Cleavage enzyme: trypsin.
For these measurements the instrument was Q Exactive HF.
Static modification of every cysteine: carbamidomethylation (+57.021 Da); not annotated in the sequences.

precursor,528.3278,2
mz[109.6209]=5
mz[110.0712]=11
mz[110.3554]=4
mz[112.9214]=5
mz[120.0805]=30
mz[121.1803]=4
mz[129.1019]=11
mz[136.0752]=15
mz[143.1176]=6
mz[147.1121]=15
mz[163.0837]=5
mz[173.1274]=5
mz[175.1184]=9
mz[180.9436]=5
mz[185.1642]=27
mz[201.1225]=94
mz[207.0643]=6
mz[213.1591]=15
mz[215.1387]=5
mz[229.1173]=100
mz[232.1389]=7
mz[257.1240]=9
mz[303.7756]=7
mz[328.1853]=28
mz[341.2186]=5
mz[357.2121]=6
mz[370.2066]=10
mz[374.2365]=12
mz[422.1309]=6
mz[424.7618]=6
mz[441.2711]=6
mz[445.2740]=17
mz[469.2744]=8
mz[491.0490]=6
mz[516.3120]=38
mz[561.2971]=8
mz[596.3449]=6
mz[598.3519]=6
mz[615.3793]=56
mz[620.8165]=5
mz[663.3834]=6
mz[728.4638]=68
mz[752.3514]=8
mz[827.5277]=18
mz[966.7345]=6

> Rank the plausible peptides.
DLVIVAANLK
Certainty: 99%

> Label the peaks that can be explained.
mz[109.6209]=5 [unknown]
mz[110.0712]=11 [unknown]
mz[110.3554]=4 [unknown]
mz[112.9214]=5 [unknown]
mz[120.0805]=30 [unknown]
mz[121.1803]=4 [unknown]
mz[129.1019]=11 [y1-H2O]
mz[136.0752]=15 [unknown]
mz[143.1176]=6 [unknown]
mz[147.1121]=15 [y1]
mz[163.0837]=5 [unknown]
mz[173.1274]=5 [unknown]
mz[175.1184]=9 [unknown]
mz[180.9436]=5 [unknown]
mz[185.1642]=27 [int. LV-CO]
mz[201.1225]=94 [a2]
mz[207.0643]=6 [unknown]
mz[213.1591]=15 [int. LV]
mz[215.1387]=5 [unknown]
mz[229.1173]=100 [b2]
mz[232.1389]=7 [unknown]
mz[257.1240]=9 [int. AAN]
mz[303.7756]=7 [unknown]
mz[328.1853]=28 [b3]
mz[341.2186]=5 [unknown]
mz[357.2121]=6 [y3-NH3]
mz[370.2066]=10 [int. AANL]
mz[374.2365]=12 [y3]
mz[422.1309]=6 [unknown]
mz[424.7618]=6 [unknown]
mz[441.2711]=6 [b4]
mz[445.2740]=17 [y4]
mz[469.2744]=8 [unknown]
mz[491.0490]=6 [unknown]
mz[516.3120]=38 [y5]
mz[561.2971]=8 [unknown]
mz[596.3449]=6 [unknown]
mz[598.3519]=6 [y6-NH3]
mz[615.3793]=56 [y6]
mz[620.8165]=5 [unknown]
mz[663.3834]=6 [unknown]
mz[728.4638]=68 [y7]
mz[752.3514]=8 [unknown]
mz[827.5277]=18 [y8]
mz[966.7345]=6 [unknown]

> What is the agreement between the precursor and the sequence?
Compared with the calculated m/z (528.3266), the error amounts to +2.3 ppm.

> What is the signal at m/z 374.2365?
You are looking at y3 at m/z 374.2365, which corresponds to the last 3 residues (NLK), charge 1+.

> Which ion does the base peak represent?
The peak at m/z 229.1173 is assigned to b2, which represents the first 2 residues (DL), charge 1+.